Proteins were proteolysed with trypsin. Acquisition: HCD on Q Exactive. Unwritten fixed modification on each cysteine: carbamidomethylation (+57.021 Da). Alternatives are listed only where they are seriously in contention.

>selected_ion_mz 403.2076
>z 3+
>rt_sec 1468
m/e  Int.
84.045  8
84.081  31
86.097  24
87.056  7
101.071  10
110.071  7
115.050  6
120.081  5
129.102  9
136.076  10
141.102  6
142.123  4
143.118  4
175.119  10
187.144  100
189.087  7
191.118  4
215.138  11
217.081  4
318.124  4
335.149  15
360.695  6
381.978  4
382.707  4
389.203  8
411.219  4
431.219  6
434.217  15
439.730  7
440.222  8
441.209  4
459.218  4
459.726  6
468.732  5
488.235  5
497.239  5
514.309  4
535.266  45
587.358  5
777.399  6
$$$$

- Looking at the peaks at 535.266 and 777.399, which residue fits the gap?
  Taking the difference yields 242.133, in agreement with lysine (K) with a diglycine remnant of ubiquitin, residue mass 242.138.

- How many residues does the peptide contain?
  Residue count: 9.

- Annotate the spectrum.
  a2 = 187.144, y4 = 535.266, imm(L/I) = 86.097, y3 = 434.217, y2 = 335.149, b2 = 215.138, y1 = 175.119, y5^2 = 389.203, y6^2 = 439.730, DT-28 internal = 189.087, y5 = 777.399, b4 = 431.219, y7^2 = 497.239, y7-18^2 = 488.235, DT internal = 217.081, DTK[+114.0429]-18 internal = 441.209, DTK[+114.0429] internal = 459.218, y2-17 = 318.124

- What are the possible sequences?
  TIDTK[+114.0429]TVCR
Assignment confidence: 99%

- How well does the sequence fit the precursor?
  The error is -1.4 ppm relative to the theoretical m/z of 403.2082.